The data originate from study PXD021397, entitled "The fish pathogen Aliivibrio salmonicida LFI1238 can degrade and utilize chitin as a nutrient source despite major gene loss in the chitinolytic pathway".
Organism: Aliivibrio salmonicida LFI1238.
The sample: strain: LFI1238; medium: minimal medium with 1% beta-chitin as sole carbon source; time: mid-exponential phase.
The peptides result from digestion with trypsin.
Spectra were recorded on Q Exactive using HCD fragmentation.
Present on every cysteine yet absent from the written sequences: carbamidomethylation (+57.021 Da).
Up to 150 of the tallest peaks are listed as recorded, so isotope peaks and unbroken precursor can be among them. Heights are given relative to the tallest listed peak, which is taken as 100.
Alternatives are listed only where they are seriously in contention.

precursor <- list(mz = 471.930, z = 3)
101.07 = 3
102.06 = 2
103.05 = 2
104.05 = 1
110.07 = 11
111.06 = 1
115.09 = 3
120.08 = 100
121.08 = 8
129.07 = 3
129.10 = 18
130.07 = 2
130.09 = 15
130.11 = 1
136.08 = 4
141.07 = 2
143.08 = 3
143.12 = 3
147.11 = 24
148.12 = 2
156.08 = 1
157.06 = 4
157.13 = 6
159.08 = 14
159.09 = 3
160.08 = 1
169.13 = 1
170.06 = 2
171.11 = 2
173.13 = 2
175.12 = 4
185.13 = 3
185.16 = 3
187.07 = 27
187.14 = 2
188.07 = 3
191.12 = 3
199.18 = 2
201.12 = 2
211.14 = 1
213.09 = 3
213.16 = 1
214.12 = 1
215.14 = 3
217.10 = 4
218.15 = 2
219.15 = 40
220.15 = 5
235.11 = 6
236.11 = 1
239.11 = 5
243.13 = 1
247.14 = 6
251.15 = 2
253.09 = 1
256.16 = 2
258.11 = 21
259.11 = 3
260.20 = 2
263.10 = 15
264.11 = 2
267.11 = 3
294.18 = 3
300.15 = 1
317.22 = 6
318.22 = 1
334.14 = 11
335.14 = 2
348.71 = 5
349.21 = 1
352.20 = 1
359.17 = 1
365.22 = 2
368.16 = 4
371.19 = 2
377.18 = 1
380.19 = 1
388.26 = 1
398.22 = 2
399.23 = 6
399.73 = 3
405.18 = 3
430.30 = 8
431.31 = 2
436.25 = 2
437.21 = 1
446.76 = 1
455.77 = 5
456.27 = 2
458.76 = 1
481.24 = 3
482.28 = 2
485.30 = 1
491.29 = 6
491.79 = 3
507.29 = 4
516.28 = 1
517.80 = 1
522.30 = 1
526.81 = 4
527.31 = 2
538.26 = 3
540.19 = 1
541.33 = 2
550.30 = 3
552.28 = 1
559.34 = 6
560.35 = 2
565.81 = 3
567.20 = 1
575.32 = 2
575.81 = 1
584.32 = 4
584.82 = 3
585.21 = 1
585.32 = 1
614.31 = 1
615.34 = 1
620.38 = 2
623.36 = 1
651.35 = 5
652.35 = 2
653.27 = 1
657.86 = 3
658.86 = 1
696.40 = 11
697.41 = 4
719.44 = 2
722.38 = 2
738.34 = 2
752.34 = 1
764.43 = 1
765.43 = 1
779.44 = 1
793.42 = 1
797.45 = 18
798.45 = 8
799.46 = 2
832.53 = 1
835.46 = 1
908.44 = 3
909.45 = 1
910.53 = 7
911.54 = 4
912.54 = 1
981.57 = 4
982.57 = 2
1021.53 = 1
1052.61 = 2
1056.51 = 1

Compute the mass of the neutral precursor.
The calculation (m/z − 1.00728) × 3 returns 1412.768 Da.

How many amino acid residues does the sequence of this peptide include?
13 residues long.

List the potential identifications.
{"VFDAALTHELGIK": "99%"}

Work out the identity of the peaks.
[(147.11, "y1"), (260.20, "y2"), (317.22, "y3"), (430.30, "y4"), (559.34, "y5"), (696.40, "y6"), (348.71, "y6^2"), (797.45, "y7"), (399.23, "y7^2"), (910.53, "y8"), (455.77, "y8^2"), (981.57, "y9"), (491.29, "y9^2"), (1052.61, "y10"), (526.81, "y10^2"), (584.32, "y11^2"), (657.86, "y12^2"), (247.14, "b2"), (129.10, "y1-18"), (130.09, "y1-17"), (541.33, "y5-18"), (779.44, "y7-18"), (446.76, "y8-18^2"), (482.28, "y9-18^2"), (517.80, "y10-18^2"), (575.32, "y11-18^2"), (219.15, "a2"), (115.09, "internal AA-28"), (143.08, "internal AA"), (143.12, "internal LG-28"), (157.13, "internal AL-28"), (159.08, "internal DA-28"), (171.11, "internal LG"), (185.13, "internal AL"), (187.07, "internal DA"), (187.14, "internal LT-28"), (215.14, "internal LT"), (235.11, "internal FD-28"), (239.11, "internal TH"), (243.13, "internal EL"), (256.16, "internal AAL"), (258.11, "internal DAA"), (263.10, "internal FD"), (267.11, "internal HE"), (300.15, "internal ELG"), (334.14, "internal FDA"), (352.20, "internal LTH"), (368.16, "internal THE"), (371.19, "internal DAAL"), (380.19, "internal HEL"), (405.18, "internal FDAA"), (437.21, "internal HELG"), (481.24, "internal LTHE"), (102.06, "immonium E"), (110.07, "immonium H"), (120.08, "immonium F"), (121.08, "immonium F 13C"), (130.11, "y1-18 13C"), (148.12, "y1 13C"), (160.08, "internal DA-28 13C"), (188.07, "internal DA 13C"), (220.15, "a2 13C"), (236.11, "internal FD-28 13C"), (259.11, "internal DAA 13C"), (264.11, "internal FD 13C"), (318.22, "y3 13C"), (335.14, "internal FDA 13C"), (349.21, "y6^2 13C"), (399.73, "y7^2 13C"), (431.31, "y4 13C"), (456.27, "y8^2 13C"), (491.79, "y9^2 13C"), (527.31, "y10^2 13C"), (560.35, "y5 13C"), (575.81, "y11-18^2 13C"), (584.82, "y11^2 13C"), (585.32, "y11^2 13C2"), (697.41, "y6 13C"), (798.45, "y7 13C"), (799.46, "y7 13C2"), (911.54, "y8 13C"), (912.54, "y8 13C2"), (982.57, "y9 13C")]

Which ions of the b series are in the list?
b2.

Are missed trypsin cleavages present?
None.